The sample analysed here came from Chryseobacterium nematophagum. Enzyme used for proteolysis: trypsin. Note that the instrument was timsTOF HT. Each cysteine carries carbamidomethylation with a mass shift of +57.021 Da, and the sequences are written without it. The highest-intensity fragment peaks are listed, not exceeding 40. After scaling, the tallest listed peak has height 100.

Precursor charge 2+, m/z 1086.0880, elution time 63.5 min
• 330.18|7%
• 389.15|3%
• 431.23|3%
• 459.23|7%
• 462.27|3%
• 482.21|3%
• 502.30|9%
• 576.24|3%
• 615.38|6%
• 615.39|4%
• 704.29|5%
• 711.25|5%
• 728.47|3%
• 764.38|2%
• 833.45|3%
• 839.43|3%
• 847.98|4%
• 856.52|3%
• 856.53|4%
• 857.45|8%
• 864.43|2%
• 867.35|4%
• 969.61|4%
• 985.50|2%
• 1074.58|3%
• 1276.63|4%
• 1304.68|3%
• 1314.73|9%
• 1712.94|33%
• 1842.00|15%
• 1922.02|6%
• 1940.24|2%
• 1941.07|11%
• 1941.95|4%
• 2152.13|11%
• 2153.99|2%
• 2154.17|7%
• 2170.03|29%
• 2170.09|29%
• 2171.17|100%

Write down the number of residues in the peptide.
Number of residues: 19.

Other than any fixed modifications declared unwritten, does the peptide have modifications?
No, none to report.

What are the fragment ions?
502.30 -> y(4) | 615.39 -> y(5) +L | 728.47 -> y(6) +I | 856.53 -> y(7) +Q | 969.61 -> y(8) +I | 1314.73 -> y(11) +DET | 1712.94 -> y(15) | 1842.00 -> y(16) +E | 1941.07 -> y(17) +V | 330.18 -> b(3) +VMV | 459.23 -> b(4) +E | 857.45 -> b(8) | 847.98 -> y(15)-H2O++ | 839.43 -> b(8)-H2O | 431.23 -> a(4) | 2171.17 -> parent

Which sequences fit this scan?
VMVEPTSIDETIQILNQIK (99%)

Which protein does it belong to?
ATP-dependent Clp protease ATP-binding subunit (D1631_03040, A0A3M7LEQ3), residues 359 to 377.

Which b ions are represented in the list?
b3, b4 and b8.

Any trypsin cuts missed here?
No missed cleavages.

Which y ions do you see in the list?
y4, y5, y6, y7, y8, y11, y15, y16 and y17.